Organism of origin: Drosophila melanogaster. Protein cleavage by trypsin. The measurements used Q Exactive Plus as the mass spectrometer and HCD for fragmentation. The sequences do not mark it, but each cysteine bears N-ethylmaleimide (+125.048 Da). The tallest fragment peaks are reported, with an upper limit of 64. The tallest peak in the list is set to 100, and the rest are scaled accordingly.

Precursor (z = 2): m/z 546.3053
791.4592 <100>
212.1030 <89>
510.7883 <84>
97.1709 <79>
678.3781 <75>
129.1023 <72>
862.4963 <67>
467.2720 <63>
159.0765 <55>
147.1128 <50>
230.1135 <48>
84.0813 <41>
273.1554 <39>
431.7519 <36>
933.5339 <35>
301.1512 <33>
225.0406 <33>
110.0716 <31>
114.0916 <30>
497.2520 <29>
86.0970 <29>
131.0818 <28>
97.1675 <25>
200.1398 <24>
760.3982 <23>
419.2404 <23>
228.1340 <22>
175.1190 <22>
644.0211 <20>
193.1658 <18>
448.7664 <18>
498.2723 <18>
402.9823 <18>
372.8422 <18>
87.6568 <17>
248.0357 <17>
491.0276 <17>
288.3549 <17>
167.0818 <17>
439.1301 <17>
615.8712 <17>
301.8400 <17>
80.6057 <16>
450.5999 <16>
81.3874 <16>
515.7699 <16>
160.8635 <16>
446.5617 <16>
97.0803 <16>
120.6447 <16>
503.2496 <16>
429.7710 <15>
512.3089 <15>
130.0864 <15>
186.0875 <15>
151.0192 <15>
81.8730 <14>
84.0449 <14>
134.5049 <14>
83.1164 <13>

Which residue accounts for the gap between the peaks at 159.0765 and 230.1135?
The interval measures 71.0370 and matches alanine (A), residue mass 71.0371.

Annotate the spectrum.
{"147.1128": "y1 +K", "678.3781": "y6", "791.4592": "y7 +L", "862.4963": "y8 +A", "431.7519": "y8²⁺", "933.5339": "y9 +A", "467.2720": "y9²⁺", "510.7883": "y10²⁺ +S", "159.0765": "b2 +AS", "230.1135": "b3 +A", "301.1512": "b4 +A", "129.1023": "y1-H2O", "130.0864": "y1-NH3", "212.1030": "b3-H2O", "131.0818": "a2", "273.1554": "a4", "84.0813": "immonium K-NH3", "86.0970": "immonium L/I"}

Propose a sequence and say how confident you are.
ASAALSNTTKK
Estimated confidence: 99%

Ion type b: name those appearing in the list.
b2, b3 and b4.